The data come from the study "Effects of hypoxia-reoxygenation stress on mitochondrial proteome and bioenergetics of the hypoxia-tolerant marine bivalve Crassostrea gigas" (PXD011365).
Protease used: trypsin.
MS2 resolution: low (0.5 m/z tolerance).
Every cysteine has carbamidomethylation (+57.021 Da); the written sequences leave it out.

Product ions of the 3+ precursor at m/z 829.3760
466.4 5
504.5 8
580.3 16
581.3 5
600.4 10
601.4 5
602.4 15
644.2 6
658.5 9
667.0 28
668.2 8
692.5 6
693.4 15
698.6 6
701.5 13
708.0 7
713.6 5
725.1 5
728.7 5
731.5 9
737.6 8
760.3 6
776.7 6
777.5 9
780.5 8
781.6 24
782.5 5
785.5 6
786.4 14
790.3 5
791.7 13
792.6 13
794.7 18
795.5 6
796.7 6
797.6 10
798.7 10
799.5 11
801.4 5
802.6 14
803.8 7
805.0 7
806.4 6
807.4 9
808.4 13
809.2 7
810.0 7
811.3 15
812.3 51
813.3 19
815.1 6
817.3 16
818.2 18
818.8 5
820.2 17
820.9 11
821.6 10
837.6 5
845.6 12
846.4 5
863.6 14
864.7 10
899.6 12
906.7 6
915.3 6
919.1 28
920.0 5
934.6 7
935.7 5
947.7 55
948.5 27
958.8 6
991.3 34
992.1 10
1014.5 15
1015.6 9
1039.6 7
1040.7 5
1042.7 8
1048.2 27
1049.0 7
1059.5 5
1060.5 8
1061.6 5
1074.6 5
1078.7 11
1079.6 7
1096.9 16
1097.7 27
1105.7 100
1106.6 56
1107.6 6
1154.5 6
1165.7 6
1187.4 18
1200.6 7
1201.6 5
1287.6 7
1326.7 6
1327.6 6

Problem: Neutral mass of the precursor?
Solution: 2485.106 Da [(m/z − 1.00728) × 3].

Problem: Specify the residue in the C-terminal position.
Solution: Lysine, written K.

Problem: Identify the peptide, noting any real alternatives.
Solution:
* IYDNSGFQNDEPVPREPM(+15.99)YAK | highly likely

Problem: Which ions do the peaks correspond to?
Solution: y19++ 1105.7, y16++ 947.7, y17++ 991.3, y11++ 667.0, y15++ 919.1, y18++ 1048.2, y13++ 781.6, y20++ 1187.4, y10++ 602.4, y14++ 845.6, b13-H2O++ or y19-H2O+++ 731.5, b10+ 1154.5

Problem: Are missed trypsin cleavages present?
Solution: 1, after R15.

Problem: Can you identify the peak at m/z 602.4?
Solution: The annotation at m/z 602.4 is y10++, which stands for the last 10 residues (PVPREPMYAK), charge 2+.